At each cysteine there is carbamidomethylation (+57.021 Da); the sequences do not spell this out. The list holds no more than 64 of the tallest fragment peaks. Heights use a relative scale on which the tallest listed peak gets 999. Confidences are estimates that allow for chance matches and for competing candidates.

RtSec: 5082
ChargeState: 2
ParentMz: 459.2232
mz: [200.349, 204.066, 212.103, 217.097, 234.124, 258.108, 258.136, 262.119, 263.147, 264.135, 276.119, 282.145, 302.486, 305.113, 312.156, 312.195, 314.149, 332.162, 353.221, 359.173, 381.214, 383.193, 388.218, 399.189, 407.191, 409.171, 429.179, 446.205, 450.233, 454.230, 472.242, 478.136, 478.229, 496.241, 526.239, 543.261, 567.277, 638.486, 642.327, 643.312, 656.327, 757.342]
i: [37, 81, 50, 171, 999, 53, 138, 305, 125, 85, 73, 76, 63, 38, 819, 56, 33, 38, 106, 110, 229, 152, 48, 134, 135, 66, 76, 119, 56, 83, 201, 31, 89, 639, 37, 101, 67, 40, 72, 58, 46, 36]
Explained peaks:
276.119  y3
472.242  y5
656.327  y7
262.119  b2
359.173  b3
446.205  b4
543.261  b5
642.327  b6
258.108  y3-18
454.230  y5-18
429.179  b4-17
234.124  a2
264.135  internal PSP-18
282.145  internal PSP
312.156  internal PVD
314.149  internal FPS-18
332.162  internal FPS
381.214  internal PSPV
383.193  internal PVDA
399.189  internal SPVD
496.241  internal PSPVD
567.277  internal PSPVDA
Proposed peptide: NFPSPVDAA - 0.99
Bond coverage: 5 of 8
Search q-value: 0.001
Source protein: Hemopexin (HPX, P02790)
Location: 92-100
Specificity: one end was not made by the enzyme
Order not fixed by the main ion series: N1-F2, D7-A9

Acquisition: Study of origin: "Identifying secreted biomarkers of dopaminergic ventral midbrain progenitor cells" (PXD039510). Sample organism: Homo sapiens. Recorded for this sample: method: label-free LC-MS/MS, Q Exactive HF-X. Digest: trypsin. Dissociation method: HCD.